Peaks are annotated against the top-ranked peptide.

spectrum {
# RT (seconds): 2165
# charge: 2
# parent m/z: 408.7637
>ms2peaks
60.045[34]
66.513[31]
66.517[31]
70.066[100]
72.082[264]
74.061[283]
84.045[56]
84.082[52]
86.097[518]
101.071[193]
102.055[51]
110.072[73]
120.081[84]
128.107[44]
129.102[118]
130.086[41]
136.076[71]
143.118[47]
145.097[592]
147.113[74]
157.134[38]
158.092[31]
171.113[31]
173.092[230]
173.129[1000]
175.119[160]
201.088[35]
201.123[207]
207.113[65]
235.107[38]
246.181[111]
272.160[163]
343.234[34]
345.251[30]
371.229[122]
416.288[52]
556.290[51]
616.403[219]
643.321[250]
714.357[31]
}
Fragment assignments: a2 (173.13); Imm-L/I (86.10); a1 (74.06); Imm-V (72.08); y6 (616.40); b2 (201.12); int SIA (272.16); int VSIA (371.23); y1-H2O (129.10); y2 (246.18); y1 (147.11); y4 (416.29); Imm-K-NH3 (84.08); int AV-CO (143.12); y1-NH3 (130.09); Imm-S (60.05); int AV (171.11); y3 (345.25)
Ranked matches:
  TVSIAVVK 99%
PTMs: none; Share of listed intensity explained: 60%; Backbone bonds with an ion: 5 of 7; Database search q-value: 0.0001; Source protein: Octanoyltransferase (lipB, Q9X6X4); Taxon: Myxococcus xanthus; Order not fixed by the main ion series: T1-V2, S3-I4

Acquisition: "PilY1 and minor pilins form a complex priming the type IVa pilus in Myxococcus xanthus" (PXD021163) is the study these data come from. In terms of species, the sample is from Myxococcus xanthus DK 1622. Enzymatic digestion was performed using trypsin. The data come from Q Exactive.